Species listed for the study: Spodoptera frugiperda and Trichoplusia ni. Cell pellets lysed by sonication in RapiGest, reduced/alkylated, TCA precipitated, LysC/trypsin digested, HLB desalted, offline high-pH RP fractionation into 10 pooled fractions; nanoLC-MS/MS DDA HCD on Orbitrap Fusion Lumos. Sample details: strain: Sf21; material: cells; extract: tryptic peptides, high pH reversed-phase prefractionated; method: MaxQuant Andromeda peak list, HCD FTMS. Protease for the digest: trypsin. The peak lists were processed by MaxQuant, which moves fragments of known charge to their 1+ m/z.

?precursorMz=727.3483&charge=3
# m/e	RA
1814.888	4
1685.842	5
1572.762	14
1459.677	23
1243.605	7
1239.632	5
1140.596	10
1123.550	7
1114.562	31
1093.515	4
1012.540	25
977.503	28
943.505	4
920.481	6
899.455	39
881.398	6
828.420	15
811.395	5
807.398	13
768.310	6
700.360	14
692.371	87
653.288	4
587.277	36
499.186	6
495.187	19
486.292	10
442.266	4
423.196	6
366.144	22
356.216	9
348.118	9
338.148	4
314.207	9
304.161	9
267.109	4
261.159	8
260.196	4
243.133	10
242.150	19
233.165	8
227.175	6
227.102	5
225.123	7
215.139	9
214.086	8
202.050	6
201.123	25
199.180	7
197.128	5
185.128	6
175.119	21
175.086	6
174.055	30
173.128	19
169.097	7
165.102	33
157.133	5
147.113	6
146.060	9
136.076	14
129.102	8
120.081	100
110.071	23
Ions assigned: 120.081 (imm. F), 692.371 (y6), 1114.562 (y10), 977.503 (y9), 201.123 (int(IS)), 110.071 (imm. H), 1459.677 (y13), 366.144 (b2), 175.119 (y1), 495.187 (b3), 173.128 (int(IS-CO)), 1572.762 (y14), 136.076 (imm. Y), 807.398 (y7), 243.133 (int(EI)), 348.118 (int(W(+31.99)E)), 314.207 (int(IIS)), 215.139 (int(EI-CO)), 356.216 (int(EII)), 225.123 (int(EI-H2O)), 1243.605 (y11), 199.180 (int(II-CO)), 920.481 (y8), 227.175 (int(II)), 423.196 (int(HGID)), 1685.842 (y15), 338.148 (a2), 267.109 (int(EH)), 1814.888 (y16)
Suggested sequence: FW(+31.99)EIISEEHGIDPTGVYR
Reliability: 0.90
Modified residues: dioxidation on W2
Molecular formula: C99H142N24O32
Precursor mass error: +0.4 ppm
Explained intensity: 59%
Stretches of unproven order: F1-W2, S6-E7, P13-Y17